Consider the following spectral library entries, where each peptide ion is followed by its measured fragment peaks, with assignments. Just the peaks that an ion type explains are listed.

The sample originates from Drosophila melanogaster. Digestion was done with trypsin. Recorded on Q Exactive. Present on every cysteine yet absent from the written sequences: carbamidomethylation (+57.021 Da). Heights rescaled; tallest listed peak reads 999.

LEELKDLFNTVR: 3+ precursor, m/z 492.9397
102.054 136 imm. E
120.081 452 imm. F
175.119 325 y1
201.123 74 internal TV
215.139 999 a2
242.186 114 internal LK
243.134 378 b2
259.092 144 internal EE
274.187 94 y2
372.175 44 b3
375.234 270 y3
472.253 91 y4-NH3
486.258 59 b8-NH3^2
489.276 621 y4
553.321 48 y9^2
608.833 107 y10-H2O^2
636.349 522 y5
673.351 56 y11-H2O^2
728.379 95 b6
749.429 340 y6
841.462 67 b7
864.456 956 y7
992.540 541 y8
1105.625 43 y9
Match confidence: almost certain

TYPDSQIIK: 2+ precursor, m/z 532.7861
129.103 63 y1-H2O
130.086 50 y1-NH3
136.075 120 imm. Y
147.113 120 y1
237.123 999 a2
260.197 32 y2
265.117 90 b2
400.729 201 y7^2
428.176 194 internal PDSQ
541.262 215 internal PDSQI
588.368 185 y5
654.340 42 internal PDSQII
703.397 168 y6
800.447 623 y7
Match confidence: almost certain

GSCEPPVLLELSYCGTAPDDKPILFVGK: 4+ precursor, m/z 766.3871
120.081 143 imm. F
129.102 149 y1-H2O
133.043 265 imm. C(cam)
136.076 349 imm. Y
147.113 117 y1
204.134 287 y2
215.139 117 internal LE-CO
243.134 171 internal LE
287.081 184 b3-H2O
290.082 113 internal CE
294.181 161 internal PPV
303.203 131 y3
434.134 125 b4
450.271 130 y4
563.353 108 y5
649.396 193 internal PPVLLE
727.306 422 b7
773.493 252 y7
840.392 598 b8
934.467 259 y17^2
1082.516 183 b10
1228.694 999 y11
1457.807 537 y14
1617.829 837 y15
1780.896 330 y16
1867.927 684 y17
1981.005 255 y18
Match confidence: almost certain

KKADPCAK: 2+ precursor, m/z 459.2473
101.107 38 a1
129.103 572 y1-H2O
130.087 72 y1-NH3
147.112 89 y1
218.151 37 y2
230.096 22 internal PC-CO
238.119 27 y4^2
257.199 42 b2
258.091 124 internal PC
315.165 22 internal KAD
329.126 59 internal PCA
378.183 34 y3
395.200 20 y7^2
426.234 35 b4-NH3
443.261 206 b4
444.154 25 internal ADPC
450.740 48 precursor-NH3^2
475.234 999 y4
661.299 363 y6
772.378 92 y7-NH3
789.397 211 y7
Match confidence: almost certain

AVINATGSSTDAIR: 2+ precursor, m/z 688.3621
143.118 209 a2
171.112 274 b2
175.119 186 y1
186.087 114 internal NA
228.134 152 internal IN
284.198 58 b3
299.171 125 internal INA
359.239 144 y3
469.274 68 b5
749.368 151 y7
806.394 857 y8
907.449 999 y9
978.485 327 y10
1092.523 498 y11
Match confidence: almost certain

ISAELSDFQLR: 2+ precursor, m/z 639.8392
120.081 135 imm. F
173.128 114 a2
175.119 121 y1
183.113 131 b2-H2O
201.087 142 internal AE
201.124 301 b2
254.151 115 b3-H2O
288.121 66 internal SAE
288.205 82 y2
563.329 196 y4
765.380 999 y6
878.468 227 y7
989.495 134 y8-H2O
1078.549 229 y9
1165.583 168 y10
Match confidence: almost certain